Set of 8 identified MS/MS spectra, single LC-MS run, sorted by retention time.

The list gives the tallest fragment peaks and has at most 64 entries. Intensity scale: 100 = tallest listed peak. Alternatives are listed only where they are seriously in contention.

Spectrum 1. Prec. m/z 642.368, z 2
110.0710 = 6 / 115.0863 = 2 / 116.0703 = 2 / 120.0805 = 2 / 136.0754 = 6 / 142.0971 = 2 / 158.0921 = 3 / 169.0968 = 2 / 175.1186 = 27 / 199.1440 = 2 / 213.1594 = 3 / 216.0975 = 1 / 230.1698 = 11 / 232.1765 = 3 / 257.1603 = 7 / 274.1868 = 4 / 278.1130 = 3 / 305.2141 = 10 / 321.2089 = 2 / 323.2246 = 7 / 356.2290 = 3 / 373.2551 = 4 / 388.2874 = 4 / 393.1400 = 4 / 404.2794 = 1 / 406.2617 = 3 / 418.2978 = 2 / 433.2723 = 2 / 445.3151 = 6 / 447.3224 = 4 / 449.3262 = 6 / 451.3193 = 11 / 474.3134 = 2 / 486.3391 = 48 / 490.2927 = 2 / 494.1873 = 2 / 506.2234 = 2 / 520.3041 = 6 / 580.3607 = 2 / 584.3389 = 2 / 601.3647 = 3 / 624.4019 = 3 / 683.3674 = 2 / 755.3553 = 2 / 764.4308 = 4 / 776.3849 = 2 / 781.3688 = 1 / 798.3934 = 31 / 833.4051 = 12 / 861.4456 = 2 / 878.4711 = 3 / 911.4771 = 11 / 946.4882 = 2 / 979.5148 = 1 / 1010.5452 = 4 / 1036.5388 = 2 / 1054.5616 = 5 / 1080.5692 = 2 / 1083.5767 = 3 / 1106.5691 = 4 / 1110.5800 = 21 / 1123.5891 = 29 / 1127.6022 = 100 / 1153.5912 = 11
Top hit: (tmtpro)-TNYDIVVR (confidence 0.99)
Elemental formula: C51[13C]7H95N13[15N]2O17 | Intensity explained: 40% | Bonds covered: 7 of 7
Peaks accounted for:
110.0710 = 6 ? / 115.0863 = 2 ? / 116.0703 = 2 ? / 120.0805 = 2 ? / 136.0754 = 6 imm. Y / 142.0971 = 2 ? / 158.0921 = 3 y(1)-NH3 / 169.0968 = 2 ? / 175.1186 = 27 y(1) / 199.1440 = 2 ? / 213.1594 = 3 ? / 216.0975 = 1 ? / 230.1698 = 11 ? / 232.1765 = 3 ? / 257.1603 = 7 y(2)-NH3 / 274.1868 = 4 y(2) / 278.1130 = 3 ? / 305.2141 = 10 tag ion / 321.2089 = 2 ? / 323.2246 = 7 ? / 356.2290 = 3 y(3)-NH3 / 373.2551 = 4 y(3) / 388.2874 = 4 ? / 393.1400 = 4 internal NYD / 404.2794 = 1 ? / 406.2617 = 3 b(1) / 418.2978 = 2 ? / 433.2723 = 2 ? / 445.3151 = 6 ? / 447.3224 = 4 ? / 449.3262 = 6 ? / 451.3193 = 11 ? / 474.3134 = 2 ? / 486.3391 = 48 y(4) / 490.2927 = 2 ? / 494.1873 = 2 ? / 506.2234 = 2 internal NYDI / 520.3041 = 6 b(2) / 580.3607 = 2 ? / 584.3389 = 2 y(5)-NH3 / 601.3647 = 3 y(5) / 624.4019 = 3 ? / 683.3674 = 2 b(3) / 755.3553 = 2 ? / 764.4308 = 4 y(6) / 776.3849 = 2 ? / 781.3688 = 1 b(4)-NH3 / 798.3934 = 31 b(4) / 833.4051 = 12 ? / 861.4456 = 2 y(7)-NH3 / 878.4711 = 3 y(7) / 911.4771 = 11 b(5) / 946.4882 = 2 ? / 979.5148 = 1 ? / 1010.5452 = 4 b(6) / 1036.5388 = 2 ? / 1054.5616 = 5 ? / 1080.5692 = 2 ? / 1083.5767 = 3 ? / 1106.5691 = 4 ? / 1110.5800 = 21 ? / 1123.5891 = 29 ? / 1127.6022 = 100 ? / 1153.5912 = 11 ?

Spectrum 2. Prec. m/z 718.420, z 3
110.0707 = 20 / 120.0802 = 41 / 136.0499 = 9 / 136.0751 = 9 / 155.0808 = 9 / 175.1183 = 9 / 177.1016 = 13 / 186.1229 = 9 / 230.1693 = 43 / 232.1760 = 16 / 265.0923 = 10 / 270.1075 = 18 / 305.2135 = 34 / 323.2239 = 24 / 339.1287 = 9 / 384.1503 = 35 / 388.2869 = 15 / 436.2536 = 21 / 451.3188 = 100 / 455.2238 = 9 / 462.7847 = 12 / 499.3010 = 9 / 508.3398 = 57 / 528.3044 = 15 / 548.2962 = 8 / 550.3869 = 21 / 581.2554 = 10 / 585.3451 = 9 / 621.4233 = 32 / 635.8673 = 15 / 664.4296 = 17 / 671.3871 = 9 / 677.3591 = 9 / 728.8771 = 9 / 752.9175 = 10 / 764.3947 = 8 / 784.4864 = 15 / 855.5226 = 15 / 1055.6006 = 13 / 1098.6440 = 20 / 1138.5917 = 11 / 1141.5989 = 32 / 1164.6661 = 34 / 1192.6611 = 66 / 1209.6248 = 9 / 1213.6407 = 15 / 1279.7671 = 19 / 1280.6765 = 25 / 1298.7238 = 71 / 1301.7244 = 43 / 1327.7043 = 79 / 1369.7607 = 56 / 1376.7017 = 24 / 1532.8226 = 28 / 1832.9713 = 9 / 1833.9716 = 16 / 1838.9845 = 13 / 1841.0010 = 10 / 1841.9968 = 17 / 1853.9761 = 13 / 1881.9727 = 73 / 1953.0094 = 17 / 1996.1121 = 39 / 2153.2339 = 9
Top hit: (tmtpro)-MK(tmtpro)ETAEAYLGK(tmtpro) (confidence 0.99)
Elemental formula: C78[13C]21H164N16[15N]6O27S | Intensity explained: 34% | Bonds covered: 9 of 10
Peaks accounted for:
110.0707 = 20 ? / 120.0802 = 41 ? / 136.0499 = 9 ? / 136.0751 = 9 imm. Y / 155.0808 = 9 ? / 175.1183 = 9 ? / 177.1016 = 13 ? / 186.1229 = 9 ? / 230.1693 = 43 ? / 232.1760 = 16 ? / 265.0923 = 10 ? / 270.1075 = 18 ? / 305.2135 = 34 tag ion / 323.2239 = 24 ? / 339.1287 = 9 ? / 384.1503 = 35 ? / 388.2869 = 15 ? / 436.2536 = 21 b(1) / 451.3188 = 100 y(1) / 455.2238 = 9 ? / 462.7847 = 12 ? / 499.3010 = 9 b(3)++ / 508.3398 = 57 y(2) / 528.3044 = 15 y(7)++ / 548.2962 = 8 ? / 550.3869 = 21 ? / 581.2554 = 10 ? / 585.3451 = 9 b(5)++ / 621.4233 = 32 y(3) / 635.8673 = 15 ? / 664.4296 = 17 ? / 671.3871 = 9 ? / 677.3591 = 9 ? / 728.8771 = 9 ? / 752.9175 = 10 ? / 764.3947 = 8 ? / 784.4864 = 15 y(4) / 855.5226 = 15 y(5) / 1055.6006 = 13 y(7) / 1098.6440 = 20 b(4) / 1138.5917 = 11 ? / 1141.5989 = 32 ? / 1164.6661 = 34 ? / 1192.6611 = 66 ? / 1209.6248 = 9 ? / 1213.6407 = 15 ? / 1279.7671 = 19 ? / 1280.6765 = 25 ? / 1298.7238 = 71 b(6) / 1301.7244 = 43 ? / 1327.7043 = 79 ? / 1369.7607 = 56 b(7) / 1376.7017 = 24 ? / 1532.8226 = 28 b(8) / 1832.9713 = 9 ? / 1833.9716 = 16 ? / 1838.9845 = 13 ? / 1841.0010 = 10 ? / 1841.9968 = 17 ? / 1853.9761 = 13 ? / 1881.9727 = 73 ? / 1953.0094 = 17 ? / 1996.1121 = 39 ? / 2153.2339 = 9 prec

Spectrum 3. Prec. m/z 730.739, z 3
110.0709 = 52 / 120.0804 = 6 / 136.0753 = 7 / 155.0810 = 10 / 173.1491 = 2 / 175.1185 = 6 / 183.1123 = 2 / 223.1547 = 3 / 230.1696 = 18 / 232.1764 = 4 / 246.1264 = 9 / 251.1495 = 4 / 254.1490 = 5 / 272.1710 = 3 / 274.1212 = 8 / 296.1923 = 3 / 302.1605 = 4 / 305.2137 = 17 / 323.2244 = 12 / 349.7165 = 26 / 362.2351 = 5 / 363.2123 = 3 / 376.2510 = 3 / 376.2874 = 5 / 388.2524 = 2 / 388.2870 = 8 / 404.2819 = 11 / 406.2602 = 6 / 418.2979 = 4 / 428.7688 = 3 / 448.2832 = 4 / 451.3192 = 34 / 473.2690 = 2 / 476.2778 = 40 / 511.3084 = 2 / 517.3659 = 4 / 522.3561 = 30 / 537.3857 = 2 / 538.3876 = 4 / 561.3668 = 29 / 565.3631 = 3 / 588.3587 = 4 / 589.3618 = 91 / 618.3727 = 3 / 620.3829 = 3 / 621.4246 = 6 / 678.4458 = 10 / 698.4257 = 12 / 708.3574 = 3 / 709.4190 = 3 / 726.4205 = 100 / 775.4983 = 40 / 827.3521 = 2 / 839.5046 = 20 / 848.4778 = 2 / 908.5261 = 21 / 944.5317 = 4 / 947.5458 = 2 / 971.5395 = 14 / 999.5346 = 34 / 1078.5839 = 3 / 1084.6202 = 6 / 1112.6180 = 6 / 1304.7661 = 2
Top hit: (tmtpro)-GNIHIC(cam)LMGDPGVAK(tmtpro) (confidence 0.99)
Elemental formula: C83[13C]14H162N22[15N]4O26S2 | Intensity explained: 75% | Bonds covered: 13 of 14
Peaks accounted for:
110.0709 = 52 imm. H / 120.0804 = 6 ? / 136.0753 = 7 ? / 155.0810 = 10 internal PG / 173.1491 = 2 ? / 175.1185 = 6 ? / 183.1123 = 2 ? / 223.1547 = 3 internal IH-CO / 230.1696 = 18 ? / 232.1764 = 4 ? / 246.1264 = 9 internal IC(cam)-CO / 251.1495 = 4 internal IH / 254.1490 = 5 internal PGV / 272.1710 = 3 ? / 274.1212 = 8 internal IC(cam) / 296.1923 = 3 ? / 302.1605 = 4 ? / 305.2137 = 17 tag ion / 323.2244 = 12 ? / 349.7165 = 26 ? / 362.2351 = 5 b(1) / 363.2123 = 3 ? / 376.2510 = 3 ? / 376.2874 = 5 ? / 388.2524 = 2 y(5)++ / 388.2870 = 8 ? / 404.2819 = 11 ? / 406.2602 = 6 ? / 418.2979 = 4 ? / 428.7688 = 3 ? / 448.2832 = 4 a(2) / 451.3192 = 34 y(1) / 473.2690 = 2 ? / 476.2778 = 40 b(2) / 511.3084 = 2 ? / 517.3659 = 4 ? / 522.3561 = 30 y(2) / 537.3857 = 2 ? / 538.3876 = 4 ? / 561.3668 = 29 a(3) / 565.3631 = 3 ? / 588.3587 = 4 ? / 589.3618 = 91 b(3) / 618.3727 = 3 ? / 620.3829 = 3 ? / 621.4246 = 6 y(3) / 678.4458 = 10 y(4) / 698.4257 = 12 a(4) / 708.3574 = 3 b(10)++ / 709.4190 = 3 ? / 726.4205 = 100 b(4) / 775.4983 = 40 y(5) / 827.3521 = 2 ? / 839.5046 = 20 b(5) / 848.4778 = 2 ? / 908.5261 = 21 ? / 944.5317 = 4 ? / 947.5458 = 2 y(7) / 971.5395 = 14 a(6) / 999.5346 = 34 b(6) / 1078.5839 = 3 y(8) / 1084.6202 = 6 a(7) / 1112.6180 = 6 b(7) / 1304.7661 = 2 ?

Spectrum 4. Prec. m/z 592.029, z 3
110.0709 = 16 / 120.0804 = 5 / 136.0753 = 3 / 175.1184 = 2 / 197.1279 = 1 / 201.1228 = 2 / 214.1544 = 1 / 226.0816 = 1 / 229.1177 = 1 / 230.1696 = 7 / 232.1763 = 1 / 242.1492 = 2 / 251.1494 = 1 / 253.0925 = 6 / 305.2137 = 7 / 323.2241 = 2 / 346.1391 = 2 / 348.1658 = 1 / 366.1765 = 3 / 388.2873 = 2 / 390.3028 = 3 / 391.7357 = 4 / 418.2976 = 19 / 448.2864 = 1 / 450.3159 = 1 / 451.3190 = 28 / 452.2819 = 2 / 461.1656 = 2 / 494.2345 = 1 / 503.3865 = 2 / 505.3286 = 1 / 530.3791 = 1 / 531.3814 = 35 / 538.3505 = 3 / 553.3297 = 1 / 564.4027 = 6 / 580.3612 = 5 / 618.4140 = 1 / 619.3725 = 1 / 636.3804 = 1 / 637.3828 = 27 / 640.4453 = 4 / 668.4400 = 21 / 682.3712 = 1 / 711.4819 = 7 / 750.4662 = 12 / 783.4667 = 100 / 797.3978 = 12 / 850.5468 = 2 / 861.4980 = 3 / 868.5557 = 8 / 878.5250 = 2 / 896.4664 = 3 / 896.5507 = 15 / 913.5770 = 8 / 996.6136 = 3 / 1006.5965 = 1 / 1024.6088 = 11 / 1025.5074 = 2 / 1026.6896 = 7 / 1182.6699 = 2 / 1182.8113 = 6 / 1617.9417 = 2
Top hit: (tmtpro)-LLHDLQIGEK(tmtpro) (confidence 0.99)
Elemental formula: C68[13C]14H138N16[15N]4O22 | Intensity explained: 76% | Bonds covered: 9 of 9
Peaks accounted for:
110.0709 = 16 imm. H / 120.0804 = 5 ? / 136.0753 = 3 ? / 175.1184 = 2 ? / 197.1279 = 1 ? / 201.1228 = 2 internal DL-CO / 214.1544 = 1 internal LQ-CO / 226.0816 = 1 ? / 229.1177 = 1 internal DL / 230.1696 = 7 ? / 232.1763 = 1 ? / 242.1492 = 2 internal LQ / 251.1494 = 1 internal LH / 253.0925 = 6 internal HD / 305.2137 = 7 tag ion / 323.2241 = 2 ? / 346.1391 = 2 ? / 348.1658 = 1 ? / 366.1765 = 3 internal LHD / 388.2873 = 2 ? / 390.3028 = 3 a(1) / 391.7357 = 4 ? / 418.2976 = 19 b(1) / 448.2864 = 1 ? / 450.3159 = 1 ? / 451.3190 = 28 y(1) / 452.2819 = 2 ? / 461.1656 = 2 ? / 494.2345 = 1 internal HDLQ / 503.3865 = 2 a(2) / 505.3286 = 1 ? / 530.3791 = 1 ? / 531.3814 = 35 b(2) / 538.3505 = 3 ? / 553.3297 = 1 ? / 564.4027 = 6 ? / 580.3612 = 5 y(2) / 618.4140 = 1 ? / 619.3725 = 1 y(3)-H2O / 636.3804 = 1 ? / 637.3828 = 27 y(3) / 640.4453 = 4 a(3) / 668.4400 = 21 b(3) / 682.3712 = 1 ? / 711.4819 = 7 ? / 750.4662 = 12 y(4) / 783.4667 = 100 b(4) / 797.3978 = 12 ? / 850.5468 = 2 ? / 861.4980 = 3 y(5)-NH3 / 868.5557 = 8 a(5) / 878.5250 = 2 y(5) / 896.4664 = 3 ? / 896.5507 = 15 b(5) / 913.5770 = 8 ? / 996.6136 = 3 a(6) / 1006.5965 = 1 b(6)-H2O / 1024.6088 = 11 b(6) / 1025.5074 = 2 ? / 1026.6896 = 7 ? / 1182.6699 = 2 ? / 1182.8113 = 6 ? / 1617.9417 = 2 ?

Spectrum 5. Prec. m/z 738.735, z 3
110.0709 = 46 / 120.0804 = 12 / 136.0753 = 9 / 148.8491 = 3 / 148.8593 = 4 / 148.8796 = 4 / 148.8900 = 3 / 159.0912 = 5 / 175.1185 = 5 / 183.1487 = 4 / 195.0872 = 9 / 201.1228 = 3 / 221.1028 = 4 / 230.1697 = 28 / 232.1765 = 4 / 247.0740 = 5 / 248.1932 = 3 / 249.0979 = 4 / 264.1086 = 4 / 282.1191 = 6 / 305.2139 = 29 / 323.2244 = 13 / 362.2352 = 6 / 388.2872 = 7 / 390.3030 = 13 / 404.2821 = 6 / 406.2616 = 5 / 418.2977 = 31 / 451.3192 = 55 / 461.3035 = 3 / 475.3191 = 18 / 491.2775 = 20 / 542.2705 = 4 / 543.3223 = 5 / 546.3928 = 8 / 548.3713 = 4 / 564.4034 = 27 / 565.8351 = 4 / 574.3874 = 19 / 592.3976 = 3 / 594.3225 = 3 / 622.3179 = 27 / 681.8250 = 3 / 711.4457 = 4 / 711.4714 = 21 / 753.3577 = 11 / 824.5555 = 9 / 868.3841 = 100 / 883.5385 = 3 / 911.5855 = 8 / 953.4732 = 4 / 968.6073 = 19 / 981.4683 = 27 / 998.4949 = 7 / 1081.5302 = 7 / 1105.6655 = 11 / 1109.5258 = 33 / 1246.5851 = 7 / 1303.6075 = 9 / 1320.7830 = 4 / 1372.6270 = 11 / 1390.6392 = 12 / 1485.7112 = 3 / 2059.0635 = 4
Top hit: (tmtpro)-GEMMDLQHGSLFLK(tmtpro) (confidence 0.99)
Elemental formula: C86[13C]14H162N20[15N]4O27S2 | Intensity explained: 70% | Bonds covered: 13 of 13
Peaks accounted for:
110.0709 = 46 imm. H / 120.0804 = 12 imm. F / 136.0753 = 9 ? / 148.8491 = 3 ? / 148.8593 = 4 ? / 148.8796 = 4 ? / 148.8900 = 3 ? / 159.0912 = 5 ? / 175.1185 = 5 ? / 183.1487 = 4 ? / 195.0872 = 9 internal HG / 201.1228 = 3 internal SL / 221.1028 = 4 ? / 230.1697 = 28 ? / 232.1765 = 4 ? / 247.0740 = 5 internal MD / 248.1932 = 3 ? / 249.0979 = 4 ? / 264.1086 = 4 internal HGS-H2O / 282.1191 = 6 internal HGS / 305.2139 = 29 tag ion / 323.2244 = 13 ? / 362.2352 = 6 b(1) / 388.2872 = 7 ? / 390.3030 = 13 ? / 404.2821 = 6 ? / 406.2616 = 5 ? / 418.2977 = 31 ? / 451.3192 = 55 y(1) / 461.3035 = 3 ? / 475.3191 = 18 ? / 491.2775 = 20 b(2) / 542.2705 = 4 ? / 543.3223 = 5 ? / 546.3928 = 8 y(2)-H2O / 548.3713 = 4 ? / 564.4034 = 27 y(2) / 565.8351 = 4 ? / 574.3874 = 19 ? / 592.3976 = 3 ? / 594.3225 = 3 a(3) / 622.3179 = 27 b(3) / 681.8250 = 3 ? / 711.4457 = 4 ? / 711.4714 = 21 y(3) / 753.3577 = 11 b(4) / 824.5555 = 9 y(4) / 868.3841 = 100 b(5) / 883.5385 = 3 ? / 911.5855 = 8 y(5) / 953.4732 = 4 a(6) / 968.6073 = 19 y(6) / 981.4683 = 27 b(6) / 998.4949 = 7 ? / 1081.5302 = 7 a(7) / 1105.6655 = 11 y(7) / 1109.5258 = 33 b(7) / 1246.5851 = 7 b(8) / 1303.6075 = 9 b(9) / 1320.7830 = 4 ? / 1372.6270 = 11 b(10)-H2O / 1390.6392 = 12 b(10) / 1485.7112 = 3 b(11)-H2O / 2059.0635 = 4 ?

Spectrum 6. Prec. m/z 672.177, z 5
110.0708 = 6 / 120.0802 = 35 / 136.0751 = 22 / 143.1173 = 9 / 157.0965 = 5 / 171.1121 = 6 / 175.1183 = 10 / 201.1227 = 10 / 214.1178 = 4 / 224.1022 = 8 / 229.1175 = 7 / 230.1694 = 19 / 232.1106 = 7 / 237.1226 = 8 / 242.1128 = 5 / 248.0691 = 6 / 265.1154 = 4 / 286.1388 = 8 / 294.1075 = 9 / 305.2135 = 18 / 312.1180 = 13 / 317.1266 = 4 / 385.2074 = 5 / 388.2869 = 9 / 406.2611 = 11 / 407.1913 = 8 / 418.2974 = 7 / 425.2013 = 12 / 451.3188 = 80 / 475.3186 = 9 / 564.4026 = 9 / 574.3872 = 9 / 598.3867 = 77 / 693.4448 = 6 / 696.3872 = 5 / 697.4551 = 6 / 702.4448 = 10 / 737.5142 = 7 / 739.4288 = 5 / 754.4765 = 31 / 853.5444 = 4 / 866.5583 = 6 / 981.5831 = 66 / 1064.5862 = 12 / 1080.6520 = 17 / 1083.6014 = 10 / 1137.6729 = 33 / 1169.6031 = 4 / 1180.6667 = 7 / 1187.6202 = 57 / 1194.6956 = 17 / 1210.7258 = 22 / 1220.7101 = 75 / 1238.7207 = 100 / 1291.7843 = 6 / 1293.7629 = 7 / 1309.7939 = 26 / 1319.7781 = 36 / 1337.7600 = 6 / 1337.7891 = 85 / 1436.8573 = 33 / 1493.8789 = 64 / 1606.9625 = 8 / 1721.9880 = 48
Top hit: (tmtpro)-K(tmtpro)EDVGTVVGIDLGTTYSC(cam)VGVFK(tmtpro) (confidence 0.99)
Elemental formula: C132[13C]21H249N29[15N]6O45S | Intensity explained: 76% | Bonds covered: 16 of 22
Peaks accounted for:
110.0708 = 6 ? / 120.0802 = 35 imm. F / 136.0751 = 22 imm. Y / 143.1173 = 9 internal GI-CO / 157.0965 = 5 internal VG / 171.1121 = 6 internal GI / 175.1183 = 10 ? / 201.1227 = 10 internal TV / 214.1178 = 4 ? / 224.1022 = 8 ? / 229.1175 = 7 internal ID / 230.1694 = 19 ? / 232.1106 = 7 ? / 237.1226 = 8 internal TY-CO / 242.1128 = 5 ? / 248.0691 = 6 internal SC(cam) / 265.1154 = 4 internal TY / 286.1388 = 8 internal GID / 294.1075 = 9 ? / 305.2135 = 18 tag ion / 312.1180 = 13 ? / 317.1266 = 4 internal C(cam)VG / 385.2074 = 5 internal VGID / 388.2869 = 9 ? / 406.2611 = 11 ? / 407.1913 = 8 ? / 418.2974 = 7 ? / 425.2013 = 12 ? / 451.3188 = 80 y(1) / 475.3186 = 9 ? / 564.4026 = 9 ? / 574.3872 = 9 ? / 598.3867 = 77 y(2) / 693.4448 = 6 ? / 696.3872 = 5 ? / 697.4551 = 6 y(3) / 702.4448 = 10 ? / 737.5142 = 7 b(1) / 739.4288 = 5 ? / 754.4765 = 31 y(4) / 853.5444 = 4 y(5) / 866.5583 = 6 b(2) / 981.5831 = 66 b(3) / 1064.5862 = 12 ? / 1080.6520 = 17 b(4) / 1083.6014 = 10 ? / 1137.6729 = 33 b(5) / 1169.6031 = 4 ? / 1180.6667 = 7 ? / 1187.6202 = 57 ? / 1194.6956 = 17 ? / 1210.7258 = 22 a(6) / 1220.7101 = 75 b(6)-H2O / 1238.7207 = 100 b(6) / 1291.7843 = 6 ? / 1293.7629 = 7 ? / 1309.7939 = 26 a(7) / 1319.7781 = 36 b(7)-H2O / 1337.7600 = 6 ? / 1337.7891 = 85 b(7) / 1436.8573 = 33 b(8) / 1493.8789 = 64 b(9) / 1606.9625 = 8 b(10) / 1721.9880 = 48 b(11)

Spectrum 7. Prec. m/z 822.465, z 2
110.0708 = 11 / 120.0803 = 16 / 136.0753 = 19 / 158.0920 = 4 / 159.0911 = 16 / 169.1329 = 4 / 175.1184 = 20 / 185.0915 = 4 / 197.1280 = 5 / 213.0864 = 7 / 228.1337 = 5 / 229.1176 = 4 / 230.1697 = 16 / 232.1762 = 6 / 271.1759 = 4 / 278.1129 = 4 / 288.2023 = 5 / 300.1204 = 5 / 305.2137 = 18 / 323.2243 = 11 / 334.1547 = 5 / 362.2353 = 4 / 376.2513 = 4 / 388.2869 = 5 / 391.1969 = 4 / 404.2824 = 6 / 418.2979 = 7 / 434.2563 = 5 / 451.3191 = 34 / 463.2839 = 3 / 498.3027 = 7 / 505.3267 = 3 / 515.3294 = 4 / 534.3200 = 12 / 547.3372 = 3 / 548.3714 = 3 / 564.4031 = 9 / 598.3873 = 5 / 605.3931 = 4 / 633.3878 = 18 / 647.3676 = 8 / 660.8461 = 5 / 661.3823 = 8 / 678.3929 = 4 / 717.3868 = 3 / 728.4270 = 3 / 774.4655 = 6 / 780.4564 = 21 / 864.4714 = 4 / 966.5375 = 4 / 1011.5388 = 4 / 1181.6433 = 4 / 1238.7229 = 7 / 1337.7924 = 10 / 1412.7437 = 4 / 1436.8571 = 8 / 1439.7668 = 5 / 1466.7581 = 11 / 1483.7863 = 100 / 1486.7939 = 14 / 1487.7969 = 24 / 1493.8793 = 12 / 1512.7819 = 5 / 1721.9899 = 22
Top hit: (tmtpro)-GTAVFWYNLLR (confidence 0.99)
Elemental formula: C73[13C]7H119N17[15N]2O18 | Intensity explained: 31% | Bonds covered: 9 of 10
Peaks accounted for:
110.0708 = 11 ? / 120.0803 = 16 imm. F / 136.0753 = 19 imm. Y / 158.0920 = 4 y(1)-NH3 / 159.0911 = 16 imm. W / 169.1329 = 4 ? / 175.1184 = 20 y(1) / 185.0915 = 4 ? / 197.1280 = 5 ? / 213.0864 = 7 ? / 228.1337 = 5 ? / 229.1176 = 4 ? / 230.1697 = 16 ? / 232.1762 = 6 ? / 271.1759 = 4 y(2)-NH3 / 278.1129 = 4 ? / 288.2023 = 5 y(2) / 300.1204 = 5 ? / 305.2137 = 18 tag ion / 323.2243 = 11 ? / 334.1547 = 5 ? / 362.2353 = 4 b(1) / 376.2513 = 4 ? / 388.2869 = 5 ? / 391.1969 = 4 internal YNL / 404.2824 = 6 ? / 418.2979 = 7 ? / 434.2563 = 5 ? / 451.3191 = 34 ? / 463.2839 = 3 b(2) / 498.3027 = 7 y(4)-NH3 / 505.3267 = 3 ? / 515.3294 = 4 y(4) / 534.3200 = 12 b(3) / 547.3372 = 3 ? / 548.3714 = 3 ? / 564.4031 = 9 ? / 598.3873 = 5 ? / 605.3931 = 4 a(4) / 633.3878 = 18 b(4) / 647.3676 = 8 ? / 660.8461 = 5 ? / 661.3823 = 8 ? / 678.3929 = 4 y(5) / 717.3868 = 3 ? / 728.4270 = 3 ? / 774.4655 = 6 ? / 780.4564 = 21 b(5) / 864.4714 = 4 y(6) / 966.5375 = 4 b(6) / 1011.5388 = 4 y(7) / 1181.6433 = 4 y(9) / 1238.7229 = 7 ? / 1337.7924 = 10 ? / 1412.7437 = 4 ? / 1436.8571 = 8 ? / 1439.7668 = 5 ? / 1466.7581 = 11 ? / 1483.7863 = 100 ? / 1486.7939 = 14 ? / 1487.7969 = 24 ? / 1493.8793 = 12 ? / 1512.7819 = 5 ? / 1721.9899 = 22 ?

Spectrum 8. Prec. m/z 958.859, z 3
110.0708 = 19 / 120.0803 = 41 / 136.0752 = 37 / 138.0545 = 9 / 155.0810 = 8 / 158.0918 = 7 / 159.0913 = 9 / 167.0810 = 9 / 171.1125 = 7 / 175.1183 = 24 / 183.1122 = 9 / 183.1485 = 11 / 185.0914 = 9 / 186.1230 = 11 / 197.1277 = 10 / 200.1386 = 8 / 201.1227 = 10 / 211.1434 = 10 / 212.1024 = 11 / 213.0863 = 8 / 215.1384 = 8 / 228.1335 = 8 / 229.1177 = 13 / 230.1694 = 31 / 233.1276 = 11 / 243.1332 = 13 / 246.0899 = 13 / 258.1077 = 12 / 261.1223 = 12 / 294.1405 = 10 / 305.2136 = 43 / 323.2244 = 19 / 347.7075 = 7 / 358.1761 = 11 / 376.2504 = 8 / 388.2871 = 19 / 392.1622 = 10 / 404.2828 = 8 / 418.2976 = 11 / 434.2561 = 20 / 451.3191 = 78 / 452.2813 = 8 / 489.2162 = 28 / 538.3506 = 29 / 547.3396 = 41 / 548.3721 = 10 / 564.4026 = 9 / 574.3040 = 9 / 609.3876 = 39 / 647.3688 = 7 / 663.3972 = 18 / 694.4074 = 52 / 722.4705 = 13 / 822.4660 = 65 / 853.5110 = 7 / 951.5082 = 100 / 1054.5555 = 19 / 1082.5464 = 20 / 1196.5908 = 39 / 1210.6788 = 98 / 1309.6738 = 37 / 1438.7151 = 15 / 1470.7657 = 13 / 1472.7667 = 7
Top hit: (tmtpro)-ELFQEMNIELIPPYMIASK(tmtpro) (confidence 0.99)
Elemental formula: C120[13C]14H214N24[15N]4O36S2 | Intensity explained: 72% | Bonds covered: 15 of 18
Peaks accounted for:
110.0708 = 19 ? / 120.0803 = 41 imm. F / 136.0752 = 37 imm. Y / 138.0545 = 9 ? / 155.0810 = 8 ? / 158.0918 = 7 ? / 159.0913 = 9 ? / 167.0810 = 9 ? / 171.1125 = 7 ? / 175.1183 = 24 ? / 183.1122 = 9 ? / 183.1485 = 11 internal IP-CO / 185.0914 = 9 ? / 186.1230 = 11 ? / 197.1277 = 10 ? / 200.1386 = 8 internal NI-CO / 201.1227 = 10 ? / 211.1434 = 10 internal IP / 212.1024 = 11 ? / 213.0863 = 8 ? / 215.1384 = 8 internal IE-CO / 228.1335 = 8 internal NI / 229.1177 = 13 ? / 230.1694 = 31 ? / 233.1276 = 11 internal PY-CO / 243.1332 = 13 internal IE / 246.0899 = 13 internal MN / 258.1077 = 12 internal QE / 261.1223 = 12 internal PY / 294.1405 = 10 ? / 305.2136 = 43 tag ion / 323.2244 = 19 ? / 347.7075 = 7 ? / 358.1761 = 11 internal PPY / 376.2504 = 8 ? / 388.2871 = 19 ? / 392.1622 = 10 internal PYM / 404.2828 = 8 ? / 418.2976 = 11 ? / 434.2561 = 20 b(1) / 451.3191 = 78 y(1) / 452.2813 = 8 ? / 489.2162 = 28 internal PPYM / 538.3506 = 29 y(2) / 547.3396 = 41 b(2) / 548.3721 = 10 ? / 564.4026 = 9 ? / 574.3040 = 9 ? / 609.3876 = 39 y(3) / 647.3688 = 7 ? / 663.3972 = 18 ? / 694.4074 = 52 b(3) / 722.4705 = 13 y(4) / 822.4660 = 65 b(4) / 853.5110 = 7 y(5) / 951.5082 = 100 b(5) / 1054.5555 = 19 a(6) / 1082.5464 = 20 b(6) / 1196.5908 = 39 b(7) / 1210.6788 = 98 y(8) / 1309.6738 = 37 b(8) / 1438.7151 = 15 b(9) / 1470.7657 = 13 ? / 1472.7667 = 7 ?

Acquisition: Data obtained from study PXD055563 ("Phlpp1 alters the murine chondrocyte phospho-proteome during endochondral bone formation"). Sample species: Mus musculus. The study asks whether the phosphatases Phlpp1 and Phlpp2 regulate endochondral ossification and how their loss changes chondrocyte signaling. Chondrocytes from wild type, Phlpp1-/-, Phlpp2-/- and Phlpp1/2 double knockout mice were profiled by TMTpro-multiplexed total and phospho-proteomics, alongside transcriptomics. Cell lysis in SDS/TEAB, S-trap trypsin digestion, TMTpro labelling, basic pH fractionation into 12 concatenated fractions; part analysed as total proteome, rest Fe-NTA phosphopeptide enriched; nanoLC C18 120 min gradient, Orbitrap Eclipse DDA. Recorded for this sample: material: chondrocytes; extract: total protein (unenriched); fraction: 12. The digesting enzyme was trypsin.